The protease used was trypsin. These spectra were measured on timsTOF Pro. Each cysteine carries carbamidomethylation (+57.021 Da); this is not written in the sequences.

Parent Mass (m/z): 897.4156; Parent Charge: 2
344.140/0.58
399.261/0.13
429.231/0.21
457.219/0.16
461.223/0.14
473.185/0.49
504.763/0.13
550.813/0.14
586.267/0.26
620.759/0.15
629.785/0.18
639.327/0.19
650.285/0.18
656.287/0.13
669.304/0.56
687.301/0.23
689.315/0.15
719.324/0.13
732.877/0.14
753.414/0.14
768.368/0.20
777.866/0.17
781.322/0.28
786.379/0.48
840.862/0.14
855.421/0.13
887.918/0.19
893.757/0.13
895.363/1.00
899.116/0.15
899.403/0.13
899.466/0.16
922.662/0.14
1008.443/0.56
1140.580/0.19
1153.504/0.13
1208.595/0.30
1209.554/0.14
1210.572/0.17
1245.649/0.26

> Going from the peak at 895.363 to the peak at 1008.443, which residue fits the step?
The residue mass of leucine or isoleucine (L/I) is 113.084, which matches the gap of 113.080.

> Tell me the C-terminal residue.
Arginine, symbol R.

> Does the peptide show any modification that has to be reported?
Yes, deamidation on N13.

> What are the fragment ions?
650.285 -> y_5 | 781.322 -> y_6 | 895.363 -> y_7 | 1008.443 -> y_8 | 669.304 -> y_11²⁺ | 840.862 -> y_14²⁺ | 344.140 -> b_3 | 457.219 -> b_4 | 586.267 -> b_5 | 687.301 -> b_6 | 786.379 -> b_7 | 899.466 -> b_8 | 768.368 -> b_7-H2O | 429.231 -> a_4 | 473.185 -> int(DDIE)

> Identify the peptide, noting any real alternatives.
#1 IDDIETVINMLCN(deam)SR	90%

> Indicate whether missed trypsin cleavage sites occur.
No missed cleavages.

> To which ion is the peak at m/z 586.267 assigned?
The signal at m/z 586.267 is annotated b_5: the first 5 residues (IDDIE), charge 1+.

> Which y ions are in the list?
y5, y6, y7, y8, y11 and y14.